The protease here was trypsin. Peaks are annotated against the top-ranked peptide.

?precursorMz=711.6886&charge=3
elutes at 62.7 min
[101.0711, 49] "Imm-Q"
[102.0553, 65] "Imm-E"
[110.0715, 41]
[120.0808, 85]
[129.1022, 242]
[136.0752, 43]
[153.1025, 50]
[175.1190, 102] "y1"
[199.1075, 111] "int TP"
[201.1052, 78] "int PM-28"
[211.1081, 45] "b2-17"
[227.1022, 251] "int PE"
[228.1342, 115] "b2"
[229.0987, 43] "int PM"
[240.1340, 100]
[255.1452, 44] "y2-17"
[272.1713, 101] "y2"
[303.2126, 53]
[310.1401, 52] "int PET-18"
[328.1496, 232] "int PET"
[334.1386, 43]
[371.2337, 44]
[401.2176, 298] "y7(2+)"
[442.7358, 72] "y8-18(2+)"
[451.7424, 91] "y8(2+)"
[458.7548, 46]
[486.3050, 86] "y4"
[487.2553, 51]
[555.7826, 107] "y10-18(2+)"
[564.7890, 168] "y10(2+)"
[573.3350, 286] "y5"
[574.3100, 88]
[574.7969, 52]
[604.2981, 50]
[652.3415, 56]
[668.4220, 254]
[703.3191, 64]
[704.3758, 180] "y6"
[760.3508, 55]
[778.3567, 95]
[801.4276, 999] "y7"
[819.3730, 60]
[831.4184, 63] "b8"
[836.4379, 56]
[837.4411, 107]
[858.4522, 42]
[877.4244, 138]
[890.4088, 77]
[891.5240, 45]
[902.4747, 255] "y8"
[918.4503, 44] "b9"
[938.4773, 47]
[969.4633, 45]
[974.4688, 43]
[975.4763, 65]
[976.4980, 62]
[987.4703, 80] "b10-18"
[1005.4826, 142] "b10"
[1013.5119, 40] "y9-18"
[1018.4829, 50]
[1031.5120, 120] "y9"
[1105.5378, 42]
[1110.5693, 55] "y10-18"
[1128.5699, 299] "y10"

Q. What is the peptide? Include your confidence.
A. VQKGTSTESSPETPMSTLPR
Certainty: 0.99

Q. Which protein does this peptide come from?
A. Uroplakin-2 (Upk2, P38575), residues 121 to 140.

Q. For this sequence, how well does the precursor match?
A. The calculated m/z equals 711.6879; accordingly, the error equals +0.9 ppm.

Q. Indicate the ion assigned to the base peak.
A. The peak at m/z 801.4276 is y7: the last 7 residues (PMSTLPR), charge 1+.

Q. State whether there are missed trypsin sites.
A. The count is 1, after K3.